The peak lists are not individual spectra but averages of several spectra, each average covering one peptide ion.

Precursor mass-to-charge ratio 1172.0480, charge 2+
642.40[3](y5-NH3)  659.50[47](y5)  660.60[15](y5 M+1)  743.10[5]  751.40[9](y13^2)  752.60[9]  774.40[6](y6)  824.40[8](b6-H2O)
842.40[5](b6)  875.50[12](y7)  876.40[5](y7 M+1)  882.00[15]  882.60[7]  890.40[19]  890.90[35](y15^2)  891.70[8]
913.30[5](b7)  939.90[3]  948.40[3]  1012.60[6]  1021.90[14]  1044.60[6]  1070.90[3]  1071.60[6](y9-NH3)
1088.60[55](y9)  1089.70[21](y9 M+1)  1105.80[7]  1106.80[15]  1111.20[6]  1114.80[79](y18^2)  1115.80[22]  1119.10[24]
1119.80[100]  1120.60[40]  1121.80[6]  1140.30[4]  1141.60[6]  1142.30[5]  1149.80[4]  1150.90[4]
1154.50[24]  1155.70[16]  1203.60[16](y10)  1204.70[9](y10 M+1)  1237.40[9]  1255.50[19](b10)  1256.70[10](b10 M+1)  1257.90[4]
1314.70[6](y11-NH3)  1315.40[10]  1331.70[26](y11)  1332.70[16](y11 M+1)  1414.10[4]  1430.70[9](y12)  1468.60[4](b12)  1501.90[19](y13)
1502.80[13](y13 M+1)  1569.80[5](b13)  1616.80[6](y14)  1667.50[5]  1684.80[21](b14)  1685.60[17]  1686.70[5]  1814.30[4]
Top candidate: DWFDYDAVKDNVTDKNELR
Match probability: 99%
From protein: Asparagine synthetase B [glutamine-hydrolyzing] (asnB, P22106)

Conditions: Source species: Escherichia coli. Fragmented using CID. The fragment scans are low resolution (about ±0.5 m/z).